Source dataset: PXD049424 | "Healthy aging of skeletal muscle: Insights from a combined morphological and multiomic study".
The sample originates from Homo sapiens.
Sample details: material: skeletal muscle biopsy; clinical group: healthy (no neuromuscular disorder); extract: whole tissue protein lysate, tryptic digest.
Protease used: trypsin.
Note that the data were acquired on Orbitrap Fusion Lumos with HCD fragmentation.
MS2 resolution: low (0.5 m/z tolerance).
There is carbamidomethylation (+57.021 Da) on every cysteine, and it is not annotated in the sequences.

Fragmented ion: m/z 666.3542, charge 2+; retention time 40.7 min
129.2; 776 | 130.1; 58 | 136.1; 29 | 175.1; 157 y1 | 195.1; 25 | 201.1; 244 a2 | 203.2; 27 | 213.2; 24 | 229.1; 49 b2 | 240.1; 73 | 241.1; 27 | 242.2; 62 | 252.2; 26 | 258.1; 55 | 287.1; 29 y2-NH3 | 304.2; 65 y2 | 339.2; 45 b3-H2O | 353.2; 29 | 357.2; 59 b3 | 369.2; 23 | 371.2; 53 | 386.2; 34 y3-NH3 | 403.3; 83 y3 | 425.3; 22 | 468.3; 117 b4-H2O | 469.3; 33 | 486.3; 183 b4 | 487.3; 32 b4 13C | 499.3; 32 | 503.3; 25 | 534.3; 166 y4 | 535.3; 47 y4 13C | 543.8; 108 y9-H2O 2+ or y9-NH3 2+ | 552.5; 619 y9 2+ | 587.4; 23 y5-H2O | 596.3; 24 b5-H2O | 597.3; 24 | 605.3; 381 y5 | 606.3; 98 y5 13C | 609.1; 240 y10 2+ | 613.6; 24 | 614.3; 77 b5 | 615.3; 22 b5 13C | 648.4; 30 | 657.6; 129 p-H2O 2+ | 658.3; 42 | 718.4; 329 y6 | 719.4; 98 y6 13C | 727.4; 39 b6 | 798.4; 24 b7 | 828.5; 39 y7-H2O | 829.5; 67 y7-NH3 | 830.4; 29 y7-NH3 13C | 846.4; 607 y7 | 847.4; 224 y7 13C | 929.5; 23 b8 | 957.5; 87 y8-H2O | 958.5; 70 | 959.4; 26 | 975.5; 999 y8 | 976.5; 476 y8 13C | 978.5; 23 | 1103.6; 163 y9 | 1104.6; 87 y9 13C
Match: DLKEQLAMVER, probability 99%
PTMs: none
Calculated mass: 1330.6915 Da
Precursor mass error: +1.8 ppm
Share of listed intensity explained: 79%
Bonds covered: 10 of 10
Precursor neutral mass: 1330.694 Da
Specificity: one end was not made by the enzyme
Order not shown by the fragments: none